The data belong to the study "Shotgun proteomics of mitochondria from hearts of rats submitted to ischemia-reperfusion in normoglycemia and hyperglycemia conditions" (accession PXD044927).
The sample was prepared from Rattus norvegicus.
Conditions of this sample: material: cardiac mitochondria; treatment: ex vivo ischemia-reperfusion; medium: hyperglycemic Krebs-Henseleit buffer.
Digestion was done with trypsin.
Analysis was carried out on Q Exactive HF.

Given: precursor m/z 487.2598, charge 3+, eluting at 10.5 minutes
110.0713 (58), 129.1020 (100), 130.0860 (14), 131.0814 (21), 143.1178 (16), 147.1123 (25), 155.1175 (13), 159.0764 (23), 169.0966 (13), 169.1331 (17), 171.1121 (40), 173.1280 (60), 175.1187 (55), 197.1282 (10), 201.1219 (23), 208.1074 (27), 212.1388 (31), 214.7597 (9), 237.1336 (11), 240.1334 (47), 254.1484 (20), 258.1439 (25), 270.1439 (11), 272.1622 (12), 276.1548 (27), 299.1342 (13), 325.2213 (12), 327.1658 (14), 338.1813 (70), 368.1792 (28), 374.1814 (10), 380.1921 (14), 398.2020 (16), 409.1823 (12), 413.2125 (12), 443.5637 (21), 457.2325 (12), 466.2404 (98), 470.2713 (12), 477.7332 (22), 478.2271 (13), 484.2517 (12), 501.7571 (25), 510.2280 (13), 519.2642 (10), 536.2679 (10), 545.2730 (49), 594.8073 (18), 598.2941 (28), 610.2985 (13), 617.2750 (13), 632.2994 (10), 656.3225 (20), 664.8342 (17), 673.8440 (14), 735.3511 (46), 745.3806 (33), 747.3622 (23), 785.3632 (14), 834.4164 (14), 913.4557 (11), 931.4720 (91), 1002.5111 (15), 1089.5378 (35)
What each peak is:
ion	m/z
y1	147.11
y2	276.15
y3	413.21
y4	484.25
y5	598.29
y6	735.35
y6(2+)	368.18
y7	834.42
y8	931.47
y8(2+)	466.24
y9	1002.51
y9(2+)	501.76
y10	1089.54
y10(2+)	545.27
y11(2+)	594.81
y13(2+)	673.84
b2	171.11
b3	272.16
y1-H2O	129.10
y1-NH3	130.09
y2-H2O	258.14
y8-H2O	913.46
y8-H2O(2+)	457.23
y10-H2O(2+)	536.27
y13-H2O(2+)	664.83
b3-H2O	254.15
a2	143.12
int. GT-CO	131.08
int. GT	159.08
int. AP	169.10
int. PV-CO	169.13
int. TV-CO	173.13
int. PV	197.13
int. TV	201.12
int. VH	237.13
int. PVHNA	519.26
int. PVHNAH	656.32
Imm-H	110.07
Match: IGTVSAPVHNAHEK (0.99)
Modifications: none
Precursor mass error: -0.2 ppm
Intensity explained: 67%
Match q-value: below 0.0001
Precursor neutral mass: 1458.758 Da
Stretches of unproven order: none